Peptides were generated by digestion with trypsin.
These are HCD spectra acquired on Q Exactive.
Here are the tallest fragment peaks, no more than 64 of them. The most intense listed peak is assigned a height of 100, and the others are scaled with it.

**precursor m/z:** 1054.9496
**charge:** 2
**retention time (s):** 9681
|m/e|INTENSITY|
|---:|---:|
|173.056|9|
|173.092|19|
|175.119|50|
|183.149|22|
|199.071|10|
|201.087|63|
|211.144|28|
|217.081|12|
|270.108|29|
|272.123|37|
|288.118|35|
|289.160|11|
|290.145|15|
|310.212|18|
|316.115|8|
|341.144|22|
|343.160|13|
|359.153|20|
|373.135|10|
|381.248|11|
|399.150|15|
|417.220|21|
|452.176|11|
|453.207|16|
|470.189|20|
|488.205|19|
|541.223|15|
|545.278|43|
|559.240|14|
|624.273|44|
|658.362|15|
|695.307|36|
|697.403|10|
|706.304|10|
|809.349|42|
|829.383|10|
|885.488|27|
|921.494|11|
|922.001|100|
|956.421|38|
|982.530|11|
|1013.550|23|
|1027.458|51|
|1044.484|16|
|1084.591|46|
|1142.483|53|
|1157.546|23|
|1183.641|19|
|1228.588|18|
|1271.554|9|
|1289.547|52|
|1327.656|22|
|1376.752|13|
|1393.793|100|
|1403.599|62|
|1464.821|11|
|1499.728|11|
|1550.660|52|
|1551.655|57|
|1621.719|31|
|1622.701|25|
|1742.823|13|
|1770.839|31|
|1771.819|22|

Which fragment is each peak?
{"y1 +R": 175.119, "y2 +D": 290.145, "y3 +Y": 453.207, "y5 +GN": 624.273, "y6 +A": 695.307, "y7 +N": 809.349, "y8 +F": 956.421, "y9 +A": 1027.458, "y10 +D": 1142.483, "y11 +F": 1289.547, "y12 +N": 1403.599, "y13 +F": 1550.660, "y14 +A": 1621.719, "b2 +AE": 201.087, "b3 +A": 272.123, "b4 +S": 359.153, "b5 +E": 488.205, "b6 +A": 559.240, "b7 +F": 706.304, "y11-H2O": 1271.554, "b4-H2O": 341.144, "b5-H2O": 470.189, "b6-H2O": 541.223, "a2": 173.092, "int SE-H2O": 199.071, "int SE": 217.081, "int EAS-H2O": 270.108, "int EAS": 288.118, "y13 isotope": 1551.655}

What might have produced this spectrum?
AEASEAFNFDAFNAGNYDR
Confidence in the match: high